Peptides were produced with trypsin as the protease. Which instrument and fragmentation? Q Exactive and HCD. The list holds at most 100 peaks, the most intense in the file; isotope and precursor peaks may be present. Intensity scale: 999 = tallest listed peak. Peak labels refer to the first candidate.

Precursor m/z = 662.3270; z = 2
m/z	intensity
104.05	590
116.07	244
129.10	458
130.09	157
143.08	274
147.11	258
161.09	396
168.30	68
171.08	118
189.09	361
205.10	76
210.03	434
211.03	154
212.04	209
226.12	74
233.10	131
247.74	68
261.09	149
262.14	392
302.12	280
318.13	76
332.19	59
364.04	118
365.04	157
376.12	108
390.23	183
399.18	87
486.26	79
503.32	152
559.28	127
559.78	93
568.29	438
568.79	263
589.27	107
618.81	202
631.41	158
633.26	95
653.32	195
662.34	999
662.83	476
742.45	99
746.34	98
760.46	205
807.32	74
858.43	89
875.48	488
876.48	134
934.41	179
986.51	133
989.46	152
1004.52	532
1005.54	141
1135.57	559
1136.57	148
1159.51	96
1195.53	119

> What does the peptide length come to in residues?
11 residues in total.

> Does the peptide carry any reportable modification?
Modifications to report: none.

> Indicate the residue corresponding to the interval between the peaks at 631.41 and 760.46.
Here the gap is 129.05, a match for glutamate (E) with its residue mass of 129.04.

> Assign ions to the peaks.
imm M	104.05
y1-H2O	129.10
y1-NH3	130.09
y1	147.11
a2	161.09
b2-H2O	171.08
b2	189.09
internal TM-CO	205.10
internal TM	233.10
internal ME	261.09
y2	262.14
b3-H2O	302.12
y3	390.23
y4	503.32
y9-H2O++	559.28
y9-H2O++ 13C	559.78
y9++	568.29
y9++ 13C	568.79
b10++	589.27
y10++	618.81
y5	631.41
precursor-H2O++	653.32
y6-H2O	742.45
y6	760.46
y7	875.48
y7 13C	876.48
b8	934.41
y8-H2O	986.51
y8	1004.52
y8 13C	1005.54
y9	1135.57
y9 13C	1136.57

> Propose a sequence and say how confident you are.
STMEDEKLKDK
Confidence: high

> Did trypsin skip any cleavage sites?
2, located after K7 and K9.

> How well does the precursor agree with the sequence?
The calculated m/z comes out at 662.3267, for an error of +0.5 ppm.

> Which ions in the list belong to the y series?
y1, y2, y3, y4, y5, y6, y7, y8, y9 and y10.